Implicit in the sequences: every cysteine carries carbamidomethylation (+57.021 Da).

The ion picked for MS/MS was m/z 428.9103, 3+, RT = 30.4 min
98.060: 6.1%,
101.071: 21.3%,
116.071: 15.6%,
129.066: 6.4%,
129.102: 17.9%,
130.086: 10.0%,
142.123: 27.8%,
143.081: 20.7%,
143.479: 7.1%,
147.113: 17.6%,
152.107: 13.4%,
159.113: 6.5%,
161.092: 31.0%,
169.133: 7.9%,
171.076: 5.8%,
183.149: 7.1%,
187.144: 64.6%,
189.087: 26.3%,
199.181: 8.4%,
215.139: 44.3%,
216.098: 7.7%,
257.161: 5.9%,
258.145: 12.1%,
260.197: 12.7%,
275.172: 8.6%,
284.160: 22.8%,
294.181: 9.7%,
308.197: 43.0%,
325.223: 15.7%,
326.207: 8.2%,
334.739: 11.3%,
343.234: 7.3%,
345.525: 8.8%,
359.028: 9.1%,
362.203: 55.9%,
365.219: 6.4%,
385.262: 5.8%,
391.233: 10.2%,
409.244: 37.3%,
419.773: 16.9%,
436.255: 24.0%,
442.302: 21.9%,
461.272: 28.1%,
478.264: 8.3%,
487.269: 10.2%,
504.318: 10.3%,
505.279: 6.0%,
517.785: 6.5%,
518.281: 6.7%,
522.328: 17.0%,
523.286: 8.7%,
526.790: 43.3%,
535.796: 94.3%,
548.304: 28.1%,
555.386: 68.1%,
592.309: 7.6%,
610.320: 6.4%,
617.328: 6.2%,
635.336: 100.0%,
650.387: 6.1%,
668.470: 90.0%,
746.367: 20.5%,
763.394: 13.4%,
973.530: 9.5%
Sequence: LTPPLQSSVSQK - 0.99
Calculated monoisotopic mass: 1283.7085 Da
Mass error: +0.4 ppm
Explained intensity: 61%
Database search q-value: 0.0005
Protein: Condensin complex subunit dpy-26 (dpy-26, G5EGE9)
Order not shown by the fragments: L1-T2
Labelled peaks:
98.060: 6.1% = ?,
101.071: 21.3% = imm(Q),
116.071: 15.6% = ?,
129.066: 6.4% = ?,
129.102: 17.9% = y1-H2O,
130.086: 10.0% = y1-NH3,
142.123: 27.8% = ?,
143.081: 20.7% = ?,
143.479: 7.1% = ?,
147.113: 17.6% = y1,
152.107: 13.4% = ?,
159.113: 6.5% = ?,
161.092: 31.0% = ?,
169.133: 7.9% = ?,
171.076: 5.8% = ?,
183.149: 7.1% = ?,
187.144: 64.6% = a2,
189.087: 26.3% = ?,
199.181: 8.4% = ?,
215.139: 44.3% = b2,
216.098: 7.7% = int(QS),
257.161: 5.9% = y2-H2O,
258.145: 12.1% = y2-NH3,
260.197: 12.7% = ?,
275.172: 8.6% = y2,
284.160: 22.8% = ?,
294.181: 9.7% = b3-H2O,
308.197: 43.0% = int(PPL),
325.223: 15.7% = ?,
326.207: 8.2% = ?,
334.739: 11.3% = ?,
343.234: 7.3% = ?,
345.525: 8.8% = ?,
359.028: 9.1% = ?,
362.203: 55.9% = y3,
365.219: 6.4% = ?,
385.262: 5.8% = ?,
391.233: 10.2% = b4-H2O,
409.244: 37.3% = b4,
419.773: 16.9% = ?,
436.255: 24.0% = int(PPLQ),
442.302: 21.9% = ?,
461.272: 28.1% = y4,
478.264: 8.3% = y9-H2O++,
487.269: 10.2% = y9++,
504.318: 10.3% = b5-H2O,
505.279: 6.0% = ?,
517.785: 6.5% = ?,
518.281: 6.7% = ?,
522.328: 17.0% = b5,
523.286: 8.7% = int(PPLQS),
526.790: 43.3% = y10-H2O++,
535.796: 94.3% = y10++,
548.304: 28.1% = y5,
555.386: 68.1% = ?,
592.309: 7.6% = ?,
610.320: 6.4% = int(PPLQSS),
617.328: 6.2% = y6-H2O,
635.336: 100.0% = y6,
650.387: 6.1% = b6,
668.470: 90.0% = ?,
746.367: 20.5% = y7-NH3,
763.394: 13.4% = y7,
973.530: 9.5% = y9

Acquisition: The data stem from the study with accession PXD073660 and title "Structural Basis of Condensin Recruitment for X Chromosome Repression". Source organism: Caenorhabditis elegans. The proteins were cleaved with trypsin. Measured on Orbitrap Ascend.